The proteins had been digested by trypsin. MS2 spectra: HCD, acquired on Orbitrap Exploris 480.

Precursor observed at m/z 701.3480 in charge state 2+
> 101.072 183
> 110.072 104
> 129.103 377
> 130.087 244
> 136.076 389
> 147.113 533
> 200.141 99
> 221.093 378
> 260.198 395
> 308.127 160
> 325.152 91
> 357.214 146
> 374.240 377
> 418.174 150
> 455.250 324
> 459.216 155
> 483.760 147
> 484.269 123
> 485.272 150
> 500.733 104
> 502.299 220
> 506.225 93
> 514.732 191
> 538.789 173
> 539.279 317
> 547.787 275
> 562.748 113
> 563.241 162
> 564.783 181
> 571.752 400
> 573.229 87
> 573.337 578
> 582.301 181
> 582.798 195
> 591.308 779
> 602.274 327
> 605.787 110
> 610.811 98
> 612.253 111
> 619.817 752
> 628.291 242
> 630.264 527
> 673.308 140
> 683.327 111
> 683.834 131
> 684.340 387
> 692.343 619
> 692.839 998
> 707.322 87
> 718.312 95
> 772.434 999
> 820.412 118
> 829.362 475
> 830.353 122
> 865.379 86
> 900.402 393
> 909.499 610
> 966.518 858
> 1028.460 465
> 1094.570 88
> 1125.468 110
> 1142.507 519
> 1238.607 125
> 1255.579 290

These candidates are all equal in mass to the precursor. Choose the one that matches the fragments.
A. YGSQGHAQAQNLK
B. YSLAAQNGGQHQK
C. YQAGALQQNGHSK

A, that is, YGSQGHAQAQNLK.

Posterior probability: 99%
Labelled peaks:
772.434 y7
692.839 prec-17^2
966.518 y9
591.308 y11^2
619.817 y12^2
692.343 prec-18^2
909.499 y8
573.337 y5
147.113 y1
630.264 b6
1142.507 b11
829.362 b8
1028.460 b10
571.752 b11^2
260.198 y2
900.402 b9
136.076 immonium Y
221.093 b2
129.103 y1-18
374.240 y3
602.274 a6
455.250 y8^2
539.279 y10-17^2
1255.579 b12
547.787 y10^2
130.087 y1-17
628.291 b12^2
502.299 y4
582.798 y11-17^2
514.732 b10^2
101.072 immonium Q
582.301 y11-18^2
563.241 b11-17^2
308.127 b3
485.272 y4-17
418.174 b4-18
483.760 y9^2
357.214 y3-17
562.748 b11-18^2
612.253 b6-18
1125.468 b11-17
110.072 immonium H
610.811 y12-18^2
506.225 b10-17^2
1094.570 y10